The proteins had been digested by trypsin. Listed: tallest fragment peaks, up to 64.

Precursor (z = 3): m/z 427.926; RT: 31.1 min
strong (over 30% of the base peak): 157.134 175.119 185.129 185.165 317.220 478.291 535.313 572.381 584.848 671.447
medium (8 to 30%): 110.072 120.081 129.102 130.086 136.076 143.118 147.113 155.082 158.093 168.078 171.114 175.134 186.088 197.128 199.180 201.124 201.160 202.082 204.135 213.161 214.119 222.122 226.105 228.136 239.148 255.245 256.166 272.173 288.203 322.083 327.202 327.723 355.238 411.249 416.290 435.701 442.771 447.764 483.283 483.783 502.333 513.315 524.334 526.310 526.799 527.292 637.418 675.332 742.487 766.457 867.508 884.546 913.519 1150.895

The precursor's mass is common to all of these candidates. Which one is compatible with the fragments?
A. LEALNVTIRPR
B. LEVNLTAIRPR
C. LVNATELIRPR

LVNATELIRPR, option C. Per candidate, the matched b and y ions number 3 for A, 3 for B and 10 for C.

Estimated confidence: confident
Explained peaks:
  175.119 y1
  272.173 y2
  327.723 y5^2+
  884.546 y7
  442.771 y7^2+
  478.291 y8^2+
  535.313 y9^2+
  584.848 y10^2+
  213.161 b2
  327.202 b3
  158.093 y1-NH3
  411.249 y3-NH3
  524.334 y4-NH3
  637.418 y5-NH3
  766.457 y6-NH3
  867.508 y7-NH3
  526.310 y9-H2O^2+
  526.799 y9-NH3^2+
  185.165 a2
  186.088 int(NA)
  214.119 int(VN)